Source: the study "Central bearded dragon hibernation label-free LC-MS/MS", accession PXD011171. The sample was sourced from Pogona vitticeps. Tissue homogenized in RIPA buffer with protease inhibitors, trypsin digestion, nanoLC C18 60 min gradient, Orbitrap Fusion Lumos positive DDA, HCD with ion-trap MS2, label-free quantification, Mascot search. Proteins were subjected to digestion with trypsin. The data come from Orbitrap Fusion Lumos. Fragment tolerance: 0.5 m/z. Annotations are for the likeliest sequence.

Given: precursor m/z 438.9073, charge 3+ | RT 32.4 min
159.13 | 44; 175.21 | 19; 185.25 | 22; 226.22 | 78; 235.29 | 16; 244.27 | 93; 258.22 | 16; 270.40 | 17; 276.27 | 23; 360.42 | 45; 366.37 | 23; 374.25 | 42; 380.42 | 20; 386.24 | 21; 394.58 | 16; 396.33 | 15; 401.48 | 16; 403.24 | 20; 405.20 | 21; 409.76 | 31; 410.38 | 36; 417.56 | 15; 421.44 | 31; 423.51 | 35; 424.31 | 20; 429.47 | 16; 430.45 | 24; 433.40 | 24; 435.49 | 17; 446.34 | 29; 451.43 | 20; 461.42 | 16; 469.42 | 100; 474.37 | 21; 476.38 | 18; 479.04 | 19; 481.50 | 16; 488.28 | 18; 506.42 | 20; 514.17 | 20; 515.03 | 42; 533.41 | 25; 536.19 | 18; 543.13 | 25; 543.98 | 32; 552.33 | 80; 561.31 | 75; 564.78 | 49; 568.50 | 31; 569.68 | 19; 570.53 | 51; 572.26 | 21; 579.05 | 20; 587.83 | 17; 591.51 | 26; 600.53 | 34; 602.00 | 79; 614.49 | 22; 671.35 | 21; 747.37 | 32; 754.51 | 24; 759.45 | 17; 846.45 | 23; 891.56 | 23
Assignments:
ion	m/z
y2 +PK	244.27
y4 +PK	469.42
y4^2+	235.29
y5 +V	568.50
y6 +W	754.51
y7 +H	891.56
y7^2+	446.34
y8^2+ +H	515.03
y9^2+ +Q	579.05
y10^2+ +A	614.49
b5	561.31
b6 +W	747.37
b6^2+	374.25
b7 +V	846.45
y2-H2O	226.22
Top hit: SAQHHWVPKPK (confident)
Modifications: none
Calculated monoisotopic mass: 1313.6993 Da
Matched intensity: 34%
Bond coverage: 8 of 10
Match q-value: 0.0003
Protein match: Uncharacterized protein isoform X1 (LOC110086571, A0A6J0UVC8)
Protein's organism: Pogona vitticeps
Neutral mass: 1313.700 Da
Stretches of unproven order: P8-K9, P10-K11